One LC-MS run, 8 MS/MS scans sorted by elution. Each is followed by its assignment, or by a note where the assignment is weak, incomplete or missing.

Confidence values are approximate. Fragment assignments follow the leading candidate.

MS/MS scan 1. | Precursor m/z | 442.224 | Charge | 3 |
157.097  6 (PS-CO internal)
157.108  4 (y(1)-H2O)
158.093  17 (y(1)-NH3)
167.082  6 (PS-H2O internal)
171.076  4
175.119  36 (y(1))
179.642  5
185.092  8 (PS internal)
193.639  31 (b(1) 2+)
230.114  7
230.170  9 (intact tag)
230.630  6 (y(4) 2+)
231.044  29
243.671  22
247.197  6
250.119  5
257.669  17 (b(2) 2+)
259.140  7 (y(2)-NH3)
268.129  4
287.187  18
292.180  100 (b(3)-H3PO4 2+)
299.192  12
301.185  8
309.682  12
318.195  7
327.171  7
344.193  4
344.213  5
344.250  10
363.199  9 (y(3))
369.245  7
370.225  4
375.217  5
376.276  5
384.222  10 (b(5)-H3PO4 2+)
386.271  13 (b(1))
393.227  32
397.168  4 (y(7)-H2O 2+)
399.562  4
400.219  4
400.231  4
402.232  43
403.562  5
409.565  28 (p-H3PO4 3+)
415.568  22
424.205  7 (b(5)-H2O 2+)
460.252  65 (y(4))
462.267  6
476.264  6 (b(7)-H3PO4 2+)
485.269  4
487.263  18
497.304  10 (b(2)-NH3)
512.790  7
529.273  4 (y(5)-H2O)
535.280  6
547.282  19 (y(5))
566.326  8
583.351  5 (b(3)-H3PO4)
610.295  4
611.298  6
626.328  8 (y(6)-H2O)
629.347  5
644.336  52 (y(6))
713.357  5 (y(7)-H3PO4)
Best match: (tmt)-RQS(ph)PSPSTR
Posterior probability: 99%
Modified residues: a TMT 6/10/11-plex tag on the N-terminus and phosphorylation on S3; Share of listed intensity explained: 57%

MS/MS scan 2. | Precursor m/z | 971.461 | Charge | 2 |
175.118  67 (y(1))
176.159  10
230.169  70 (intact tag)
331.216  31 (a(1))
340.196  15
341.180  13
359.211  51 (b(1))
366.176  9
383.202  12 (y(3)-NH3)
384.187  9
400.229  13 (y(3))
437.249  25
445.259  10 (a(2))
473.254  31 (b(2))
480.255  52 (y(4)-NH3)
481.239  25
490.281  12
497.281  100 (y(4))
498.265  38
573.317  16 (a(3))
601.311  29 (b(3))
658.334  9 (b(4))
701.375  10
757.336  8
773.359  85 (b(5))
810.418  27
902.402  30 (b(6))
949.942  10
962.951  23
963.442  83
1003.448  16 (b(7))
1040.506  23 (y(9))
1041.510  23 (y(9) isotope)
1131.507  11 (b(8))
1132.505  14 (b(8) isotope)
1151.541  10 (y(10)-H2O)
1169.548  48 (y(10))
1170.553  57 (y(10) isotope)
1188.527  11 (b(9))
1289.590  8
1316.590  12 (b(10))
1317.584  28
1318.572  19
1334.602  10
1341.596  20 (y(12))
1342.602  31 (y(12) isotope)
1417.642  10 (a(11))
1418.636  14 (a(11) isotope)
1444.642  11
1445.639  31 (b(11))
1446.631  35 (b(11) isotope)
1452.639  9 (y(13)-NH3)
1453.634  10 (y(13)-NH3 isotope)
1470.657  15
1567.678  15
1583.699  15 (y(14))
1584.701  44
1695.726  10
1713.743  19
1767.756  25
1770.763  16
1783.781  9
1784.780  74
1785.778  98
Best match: (tmt)-ENQGDETQGQQ(deam)PPQR
Posterior probability: 50%
Other candidates: (tmt)-ENQGDETQGQ(deam)QPPQR, 15%; (tmt)-ENQGDETQGQQPPQ(deam)R, 15%; (tmt)-ENQGDETQ(deam)GQQPPQR, 10%
The peaks do not settle the modification site.

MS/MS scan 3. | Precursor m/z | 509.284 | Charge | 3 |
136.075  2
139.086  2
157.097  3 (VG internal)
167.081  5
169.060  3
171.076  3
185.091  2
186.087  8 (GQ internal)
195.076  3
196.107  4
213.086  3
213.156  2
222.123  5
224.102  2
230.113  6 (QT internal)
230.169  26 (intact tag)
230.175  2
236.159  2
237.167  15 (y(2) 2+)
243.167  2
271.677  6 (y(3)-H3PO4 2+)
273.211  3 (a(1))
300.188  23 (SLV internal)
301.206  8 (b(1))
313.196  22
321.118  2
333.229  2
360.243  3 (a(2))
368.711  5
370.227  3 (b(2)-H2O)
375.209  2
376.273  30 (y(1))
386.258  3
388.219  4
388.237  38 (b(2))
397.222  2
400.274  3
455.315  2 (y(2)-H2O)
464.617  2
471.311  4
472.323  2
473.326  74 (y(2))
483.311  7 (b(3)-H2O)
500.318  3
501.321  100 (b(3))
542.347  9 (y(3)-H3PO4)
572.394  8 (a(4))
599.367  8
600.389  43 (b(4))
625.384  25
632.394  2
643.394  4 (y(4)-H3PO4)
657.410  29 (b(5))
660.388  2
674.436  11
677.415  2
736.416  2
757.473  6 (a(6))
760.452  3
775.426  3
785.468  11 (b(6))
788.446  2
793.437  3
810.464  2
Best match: (tmt)-ASLVGQTS(ph)PK(tmt)
Posterior probability: 99%
Modified residues: a TMT 6/10/11-plex tag on the N-terminus, phosphorylation on S8 and a TMT 6/10/11-plex tag on K10; Share of listed intensity explained: 74%

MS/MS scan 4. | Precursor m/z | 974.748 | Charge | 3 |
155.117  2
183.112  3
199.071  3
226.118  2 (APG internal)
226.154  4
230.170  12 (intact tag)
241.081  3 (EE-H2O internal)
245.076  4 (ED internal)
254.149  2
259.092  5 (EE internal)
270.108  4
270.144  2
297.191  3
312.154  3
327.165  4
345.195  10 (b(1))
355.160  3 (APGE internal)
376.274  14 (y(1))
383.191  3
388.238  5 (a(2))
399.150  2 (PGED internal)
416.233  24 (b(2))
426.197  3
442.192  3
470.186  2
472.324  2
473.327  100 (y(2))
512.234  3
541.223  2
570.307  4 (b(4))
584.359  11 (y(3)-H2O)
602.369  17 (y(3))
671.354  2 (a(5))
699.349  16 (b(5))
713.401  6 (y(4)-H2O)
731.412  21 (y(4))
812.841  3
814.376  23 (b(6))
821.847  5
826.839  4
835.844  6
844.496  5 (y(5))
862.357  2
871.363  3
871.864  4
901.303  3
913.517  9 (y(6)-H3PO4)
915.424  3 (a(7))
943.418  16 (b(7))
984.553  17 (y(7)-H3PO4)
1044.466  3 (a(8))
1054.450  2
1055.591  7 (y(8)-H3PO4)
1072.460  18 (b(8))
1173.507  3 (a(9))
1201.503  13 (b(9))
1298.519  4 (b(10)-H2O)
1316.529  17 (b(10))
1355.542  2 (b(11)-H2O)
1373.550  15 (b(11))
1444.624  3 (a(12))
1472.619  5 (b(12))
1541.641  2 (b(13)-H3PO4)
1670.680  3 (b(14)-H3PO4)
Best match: (tmt)-DAPGEDEEEDGVS(ph)EAAS(ph)LEEPK(tmt) as its M+1 isotope
Posterior probability: 99%
Modified residues: a TMT 6/10/11-plex tag on the N-terminus, phosphorylation on S13, phosphorylation on S17 and a TMT 6/10/11-plex tag on K22; Share of listed intensity explained: 84%

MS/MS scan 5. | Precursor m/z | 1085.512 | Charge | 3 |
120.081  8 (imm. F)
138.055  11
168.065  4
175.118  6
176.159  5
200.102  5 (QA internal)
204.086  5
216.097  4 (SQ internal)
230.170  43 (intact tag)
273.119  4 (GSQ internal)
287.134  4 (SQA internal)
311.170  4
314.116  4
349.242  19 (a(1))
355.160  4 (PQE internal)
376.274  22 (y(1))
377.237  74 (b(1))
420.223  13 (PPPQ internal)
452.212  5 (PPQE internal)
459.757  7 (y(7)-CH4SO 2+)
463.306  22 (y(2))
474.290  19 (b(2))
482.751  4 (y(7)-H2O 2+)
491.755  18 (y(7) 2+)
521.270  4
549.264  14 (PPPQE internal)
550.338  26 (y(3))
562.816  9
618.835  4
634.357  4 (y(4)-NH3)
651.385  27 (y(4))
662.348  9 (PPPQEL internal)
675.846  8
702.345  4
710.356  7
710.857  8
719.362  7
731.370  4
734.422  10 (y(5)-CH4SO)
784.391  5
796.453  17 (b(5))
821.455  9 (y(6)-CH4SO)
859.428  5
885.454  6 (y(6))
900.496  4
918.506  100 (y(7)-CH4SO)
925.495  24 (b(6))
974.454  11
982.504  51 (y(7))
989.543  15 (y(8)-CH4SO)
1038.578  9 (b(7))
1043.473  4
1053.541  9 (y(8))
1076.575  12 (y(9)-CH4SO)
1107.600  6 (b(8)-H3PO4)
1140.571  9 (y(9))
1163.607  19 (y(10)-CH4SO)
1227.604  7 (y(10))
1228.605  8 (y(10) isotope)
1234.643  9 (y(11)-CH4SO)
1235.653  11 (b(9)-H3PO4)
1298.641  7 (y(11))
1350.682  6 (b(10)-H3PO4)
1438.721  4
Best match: (tmt)-FPPPQELS(ph)QDSFGSQASSAPSM(ox)TSSK(tmt) as its M+2 isotope
Posterior probability: 98%
Modified residues: a TMT 6/10/11-plex tag on the N-terminus, phosphorylation on S8, oxidation on M22 and a TMT 6/10/11-plex tag on K26; Share of listed intensity explained: 85%

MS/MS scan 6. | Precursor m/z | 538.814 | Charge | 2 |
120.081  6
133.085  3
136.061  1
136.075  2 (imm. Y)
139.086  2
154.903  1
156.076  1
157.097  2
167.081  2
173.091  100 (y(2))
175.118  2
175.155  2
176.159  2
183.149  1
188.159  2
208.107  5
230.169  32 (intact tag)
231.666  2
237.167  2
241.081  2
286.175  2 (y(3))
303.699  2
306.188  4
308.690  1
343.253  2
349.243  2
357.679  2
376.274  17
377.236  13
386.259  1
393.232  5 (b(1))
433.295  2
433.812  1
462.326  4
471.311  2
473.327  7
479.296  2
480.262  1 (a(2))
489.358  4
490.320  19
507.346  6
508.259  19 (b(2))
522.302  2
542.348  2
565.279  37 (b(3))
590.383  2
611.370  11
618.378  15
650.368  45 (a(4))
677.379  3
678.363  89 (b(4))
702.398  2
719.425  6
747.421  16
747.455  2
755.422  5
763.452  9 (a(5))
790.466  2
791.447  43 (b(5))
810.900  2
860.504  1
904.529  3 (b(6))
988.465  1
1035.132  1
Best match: (tmt)-YDGIILPG
Posterior probability: 98%
Modified residues: a TMT 6/10/11-plex tag on the N-terminus; Share of listed intensity explained: 65%

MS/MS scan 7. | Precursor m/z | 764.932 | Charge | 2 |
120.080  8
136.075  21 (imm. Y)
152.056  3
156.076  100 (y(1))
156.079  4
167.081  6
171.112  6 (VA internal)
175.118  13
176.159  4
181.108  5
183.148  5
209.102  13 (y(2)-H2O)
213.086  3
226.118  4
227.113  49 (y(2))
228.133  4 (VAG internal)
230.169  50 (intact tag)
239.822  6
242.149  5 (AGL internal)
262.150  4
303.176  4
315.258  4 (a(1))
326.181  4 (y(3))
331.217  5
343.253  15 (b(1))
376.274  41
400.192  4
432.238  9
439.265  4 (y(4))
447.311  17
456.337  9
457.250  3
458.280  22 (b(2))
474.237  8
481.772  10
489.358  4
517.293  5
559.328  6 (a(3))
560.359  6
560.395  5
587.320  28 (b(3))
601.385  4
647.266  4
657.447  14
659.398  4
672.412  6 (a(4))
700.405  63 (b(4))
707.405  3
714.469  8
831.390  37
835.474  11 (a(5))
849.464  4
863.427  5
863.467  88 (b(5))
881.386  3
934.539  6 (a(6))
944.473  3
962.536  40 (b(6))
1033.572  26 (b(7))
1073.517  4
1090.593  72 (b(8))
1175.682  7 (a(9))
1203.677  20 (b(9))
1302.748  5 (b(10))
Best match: (tmt)-LDEIYVAGLVAH
Posterior probability: 99%
Modified residues: a TMT 6/10/11-plex tag on the N-terminus; Share of listed intensity explained: 70%

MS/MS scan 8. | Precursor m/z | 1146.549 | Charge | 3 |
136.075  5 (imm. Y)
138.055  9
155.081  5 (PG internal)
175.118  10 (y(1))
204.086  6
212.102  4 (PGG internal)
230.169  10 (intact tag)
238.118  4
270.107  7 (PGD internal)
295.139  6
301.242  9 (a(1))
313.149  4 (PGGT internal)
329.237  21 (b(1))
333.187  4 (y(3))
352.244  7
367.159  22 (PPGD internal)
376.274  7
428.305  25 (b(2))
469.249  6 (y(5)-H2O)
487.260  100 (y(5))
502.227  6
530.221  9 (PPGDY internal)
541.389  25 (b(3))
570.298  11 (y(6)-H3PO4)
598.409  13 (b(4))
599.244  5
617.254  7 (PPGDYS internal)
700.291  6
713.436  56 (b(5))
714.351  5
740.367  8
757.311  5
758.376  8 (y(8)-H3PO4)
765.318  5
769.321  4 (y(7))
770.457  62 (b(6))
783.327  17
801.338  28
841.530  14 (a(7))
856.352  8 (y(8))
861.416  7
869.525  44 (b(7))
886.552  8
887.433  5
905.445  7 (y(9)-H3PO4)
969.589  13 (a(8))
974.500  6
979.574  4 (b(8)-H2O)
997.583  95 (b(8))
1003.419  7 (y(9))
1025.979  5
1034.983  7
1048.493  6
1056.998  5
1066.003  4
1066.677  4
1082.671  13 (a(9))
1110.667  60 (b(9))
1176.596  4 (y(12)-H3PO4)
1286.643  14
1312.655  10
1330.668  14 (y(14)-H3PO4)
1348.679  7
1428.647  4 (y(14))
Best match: (tmt)-VVLGDGVQLPPGDYSTT(ph)PGGTLFSTT(ph)PGGTR as its M+1 isotope
Posterior probability: 45%
Other candidates: (tmt)-VVLGDGVQLPPGDY(ph)STTPGGTLFSTT(ph)PGGTR as its M+1 isotope, 20%; (tmt)-VVLGDGVQLPPGDYS(ph)TTPGGTLFSTT(ph)PGGTR as its M+1 isotope, 20%; (tmt)-VVLGDGVQLPPGDYST(ph)TPGGTLFSTT(ph)PGGTR as its M+1 isotope, 10%
The peaks do not settle the modification site.

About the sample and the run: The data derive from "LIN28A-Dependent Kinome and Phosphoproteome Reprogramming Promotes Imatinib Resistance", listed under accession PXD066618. The sample originates from Homo sapiens. Recorded for this sample: material: cells; medium: IMDM with GlutaMAX and 10% fetal bovine serum; extract: pSer/pThr phosphopeptides (Ti4+-IMAC). Protein cleavage by trypsin. The measurements used Q Exactive Plus as the mass spectrometer and HCD for fragmentation.